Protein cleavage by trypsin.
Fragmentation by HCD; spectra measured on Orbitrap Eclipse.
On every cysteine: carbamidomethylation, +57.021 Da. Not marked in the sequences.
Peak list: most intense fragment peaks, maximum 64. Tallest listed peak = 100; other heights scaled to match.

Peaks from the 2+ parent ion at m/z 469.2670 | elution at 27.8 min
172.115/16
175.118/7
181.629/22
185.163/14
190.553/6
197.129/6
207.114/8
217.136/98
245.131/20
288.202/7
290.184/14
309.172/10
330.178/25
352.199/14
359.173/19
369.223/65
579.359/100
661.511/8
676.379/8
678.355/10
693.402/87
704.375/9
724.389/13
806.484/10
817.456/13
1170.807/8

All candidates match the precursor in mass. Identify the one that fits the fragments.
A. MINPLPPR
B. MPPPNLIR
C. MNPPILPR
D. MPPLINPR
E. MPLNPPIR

Option A. Number of matched b and y ions: 8 for A, 3 for B, 2 for C, 2 for D and 3 for E.

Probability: 99%
Ion assignments: 175.118 (y1+), 217.136 (a2+), 245.131 (b2+), 290.184 (y5++), 352.199 (y3-NH3+), 359.173 (b3+), 369.223 (y3+), 579.359 (y5+), 676.379 (y6-NH3+), 693.402 (y6+), 806.484 (y7+)